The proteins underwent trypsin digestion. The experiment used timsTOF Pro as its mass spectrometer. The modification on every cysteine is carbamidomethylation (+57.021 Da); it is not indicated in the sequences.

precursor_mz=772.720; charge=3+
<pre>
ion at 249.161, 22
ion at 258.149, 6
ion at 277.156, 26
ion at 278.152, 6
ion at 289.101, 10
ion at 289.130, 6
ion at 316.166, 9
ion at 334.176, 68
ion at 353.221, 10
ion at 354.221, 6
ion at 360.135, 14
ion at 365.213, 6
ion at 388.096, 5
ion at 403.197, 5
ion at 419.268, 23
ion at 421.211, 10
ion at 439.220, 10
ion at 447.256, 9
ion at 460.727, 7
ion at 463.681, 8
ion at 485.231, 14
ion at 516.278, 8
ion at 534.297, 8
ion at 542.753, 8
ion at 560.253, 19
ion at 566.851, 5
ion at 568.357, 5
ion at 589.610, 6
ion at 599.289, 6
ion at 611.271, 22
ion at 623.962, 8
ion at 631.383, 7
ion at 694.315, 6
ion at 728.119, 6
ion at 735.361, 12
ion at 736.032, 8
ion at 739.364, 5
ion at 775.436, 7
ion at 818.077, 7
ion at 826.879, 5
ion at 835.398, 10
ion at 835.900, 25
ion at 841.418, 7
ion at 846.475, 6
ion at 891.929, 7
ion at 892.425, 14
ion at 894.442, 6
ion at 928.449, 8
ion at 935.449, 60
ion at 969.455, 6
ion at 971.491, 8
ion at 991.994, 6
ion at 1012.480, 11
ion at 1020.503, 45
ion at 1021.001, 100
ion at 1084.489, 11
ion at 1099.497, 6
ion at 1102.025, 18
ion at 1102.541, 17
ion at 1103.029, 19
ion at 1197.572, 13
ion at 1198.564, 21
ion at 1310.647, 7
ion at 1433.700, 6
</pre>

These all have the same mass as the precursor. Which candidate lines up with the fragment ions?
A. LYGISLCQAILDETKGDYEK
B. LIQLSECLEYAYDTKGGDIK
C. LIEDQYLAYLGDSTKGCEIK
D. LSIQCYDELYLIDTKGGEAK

A, sequence LYGISLCQAILDETKGDYEK. Matched b and y ion counts: 20 for A, 1 for B, 1 for C and 2 for D.

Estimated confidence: 0.99
Assignments:
* 249.16 = a2
* 258.15 = y2-H2O
* 277.16 = b2
* 316.17 = b3-H2O
* 334.18 = b3
* 360.14 = internal CQA
* 419.27 = a4
* 421.21 = y3-H2O
* 439.22 = y3
* 447.26 = b4
* 485.23 = y8++
* 516.28 = b5-H2O
* 534.30 = b5
* 542.75 = y9++
* 599.29 = y10++
* 611.27 = y5
* 739.36 = y6
* 826.88 = y14-NH3++
* 835.40 = y14++
* 891.93 = y15++
* 892.43 = y15++ isotope
* 969.46 = y8
* 991.99 = y17++
* 1012.48 = b18-NH3++
* 1020.50 = y18++
* 1021.00 = b18++
* 1084.49 = y9
* 1102.03 = y19++
* 1197.57 = y10
* 1310.65 = y11